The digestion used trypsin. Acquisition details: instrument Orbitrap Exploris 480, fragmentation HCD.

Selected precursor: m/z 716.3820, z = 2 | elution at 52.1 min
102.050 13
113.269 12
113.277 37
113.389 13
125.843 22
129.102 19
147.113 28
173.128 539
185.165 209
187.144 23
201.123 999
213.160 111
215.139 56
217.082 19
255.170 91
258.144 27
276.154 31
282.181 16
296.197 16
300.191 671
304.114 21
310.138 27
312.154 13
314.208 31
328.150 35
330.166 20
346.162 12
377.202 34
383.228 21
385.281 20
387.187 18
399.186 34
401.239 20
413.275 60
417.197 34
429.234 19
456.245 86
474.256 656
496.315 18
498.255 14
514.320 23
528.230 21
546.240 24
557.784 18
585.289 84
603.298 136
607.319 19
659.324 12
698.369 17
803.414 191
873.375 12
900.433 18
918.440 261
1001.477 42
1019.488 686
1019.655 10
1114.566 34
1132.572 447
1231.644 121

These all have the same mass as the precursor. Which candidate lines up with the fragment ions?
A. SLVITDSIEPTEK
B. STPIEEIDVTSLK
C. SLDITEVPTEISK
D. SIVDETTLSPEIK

A; SLVITDSIEPTEK. Matches (b and y ions) = 14 for A, 1 for B, 5 for C and 5 for D.

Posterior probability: 0.99
Fragment ions:
* 147.113 = y1
* 276.154 = y2
* 377.202 = y3
* 474.256 = y4
* 603.298 = y5
* 803.414 = y7
* 918.440 = y8
* 1019.488 = y9
* 1132.572 = y10
* 1231.644 = y11
* 201.123 = b2
* 300.191 = b3
* 413.275 = b4
* 514.320 = b5
* 129.102 = y1-H2O
* 258.144 = y2-H2O
* 456.245 = y4-H2O
* 585.289 = y5-H2O
* 900.433 = y8-H2O
* 1001.477 = y9-H2O
* 1114.566 = y10-H2O
* 557.784 = y10-H2O^2+
* 607.319 = y11-H2O^2+
* 282.181 = b3-H2O
* 496.315 = b5-H2O
* 698.369 = b7-H2O
* 173.128 = a2
* 385.281 = a4
* 185.165 = int. LV-CO
* 187.144 = int. IT-CO
* 213.160 = int. LV
* 215.139 = int. IT
* 217.082 = int. TD
* 296.197 = int. VIT-H2O
* 304.114 = int. TDS
* 310.138 = int. EPT-H2O
* 312.154 = int. ITD-H2O
* 314.208 = int. VIT
* 328.150 = int. EPT
* 330.166 = int. ITD
* 417.197 = int. ITDS
* 429.234 = int. VITD